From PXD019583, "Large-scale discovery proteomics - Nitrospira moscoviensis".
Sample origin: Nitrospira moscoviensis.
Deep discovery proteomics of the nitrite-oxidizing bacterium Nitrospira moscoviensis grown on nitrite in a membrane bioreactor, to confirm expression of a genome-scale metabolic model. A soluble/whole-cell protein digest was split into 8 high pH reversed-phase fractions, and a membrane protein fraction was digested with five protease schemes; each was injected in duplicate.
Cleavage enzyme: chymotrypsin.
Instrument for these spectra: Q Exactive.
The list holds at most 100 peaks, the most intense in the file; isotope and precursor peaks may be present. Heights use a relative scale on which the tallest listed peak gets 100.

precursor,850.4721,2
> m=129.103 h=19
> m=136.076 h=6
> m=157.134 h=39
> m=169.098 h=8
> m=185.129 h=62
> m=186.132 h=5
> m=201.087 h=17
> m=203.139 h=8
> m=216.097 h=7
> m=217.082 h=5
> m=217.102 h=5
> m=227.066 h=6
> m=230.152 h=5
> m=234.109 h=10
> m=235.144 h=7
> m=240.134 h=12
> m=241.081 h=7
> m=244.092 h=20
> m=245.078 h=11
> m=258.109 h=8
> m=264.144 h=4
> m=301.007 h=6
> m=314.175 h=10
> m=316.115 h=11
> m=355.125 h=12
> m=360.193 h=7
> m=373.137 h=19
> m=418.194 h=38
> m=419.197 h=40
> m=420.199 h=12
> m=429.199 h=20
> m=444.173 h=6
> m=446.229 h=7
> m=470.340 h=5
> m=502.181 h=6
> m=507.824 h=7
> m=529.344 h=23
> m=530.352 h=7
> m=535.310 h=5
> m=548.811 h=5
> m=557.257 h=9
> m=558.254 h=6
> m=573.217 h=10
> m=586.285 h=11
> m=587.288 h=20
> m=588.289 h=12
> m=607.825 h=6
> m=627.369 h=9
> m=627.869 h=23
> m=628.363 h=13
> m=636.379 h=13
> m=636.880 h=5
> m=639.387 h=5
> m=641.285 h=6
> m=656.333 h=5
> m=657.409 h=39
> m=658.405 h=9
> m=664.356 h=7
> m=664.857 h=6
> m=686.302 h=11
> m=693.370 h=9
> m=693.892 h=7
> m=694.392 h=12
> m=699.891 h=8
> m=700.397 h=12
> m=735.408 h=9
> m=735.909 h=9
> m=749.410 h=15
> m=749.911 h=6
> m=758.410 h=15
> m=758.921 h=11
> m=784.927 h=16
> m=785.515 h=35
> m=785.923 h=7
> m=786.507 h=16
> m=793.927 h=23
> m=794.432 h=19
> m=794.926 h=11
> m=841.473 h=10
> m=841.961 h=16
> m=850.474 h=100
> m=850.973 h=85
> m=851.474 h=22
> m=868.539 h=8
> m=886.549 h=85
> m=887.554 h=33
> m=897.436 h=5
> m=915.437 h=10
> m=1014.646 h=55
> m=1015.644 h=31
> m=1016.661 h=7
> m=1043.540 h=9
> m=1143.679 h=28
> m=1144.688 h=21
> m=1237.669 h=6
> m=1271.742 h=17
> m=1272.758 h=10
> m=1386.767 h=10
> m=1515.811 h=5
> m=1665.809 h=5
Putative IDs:
  LAEDQEKTKQRVAAL (very strong)
PTMs: none; Formula: C72H126N22O25; Calculated monoisotopic mass: 1698.9264 Da; Backbone bonds with an ion: 13 of 14; Protein's organism: Nitrospira moscoviensis; Neutral mass: 1698.930 Da
Assigned peaks:
- y(2), 203.139
- y(5), 529.344
- y(6), 657.409
- y(7), 785.515
- y(8), 886.549
- y(9), 1014.646
- y(9)²⁺, 507.824
- y(10), 1143.679
- y(11), 1271.742
- y(11)²⁺, 636.379
- y(12), 1386.767
- y(12)²⁺, 693.892
- y(13), 1515.811
- y(13)²⁺, 758.410
- y(14)²⁺, 793.927
- b(2), 185.129
- b(3), 314.175
- b(4), 429.199
- b(5), 557.257
- b(6), 686.302
- b(8), 915.437
- b(9), 1043.540
- b(11)²⁺, 664.356
- b(13)²⁺, 749.410
- b(14)²⁺, 784.927
- y(8)-H2O, 868.539
- y(11)-H2O²⁺, 627.369
- y(11)-NH3²⁺, 627.869
- b(8)-H2O, 897.436
- a(2), 157.134
- prec-H2O²⁺, 841.473
- prec-NH3²⁺, 841.961
- prec²⁺, 850.474
- int. AE, 201.087
- int. DQ-CO, 216.097
- int. ED-CO, 217.082
- int. ED-H2O, 227.066
- int. KT, 230.152
- int. DQ, 244.092
- int. ED, 245.078
- int. QE, 258.109
- int. AED, 316.115
- int. EDQ-H2O, 355.125
- int. EDQ, 373.137
- int. AEDQ, 444.173
- int. EDQE, 502.181
- b(2) 13C, 186.132
- y(5) 13C, 530.352
- y(11)²⁺ 13C, 636.880
- b(11)²⁺ 13C, 664.857
- b(13)²⁺ 13C, 749.911
- y(14)²⁺ 13C, 794.432
- prec²⁺ 13C, 850.973
- prec²⁺ 13C2, 851.474
- y(8) 13C, 887.554
- y(9) 13C, 1015.644
- y(10) 13C, 1144.688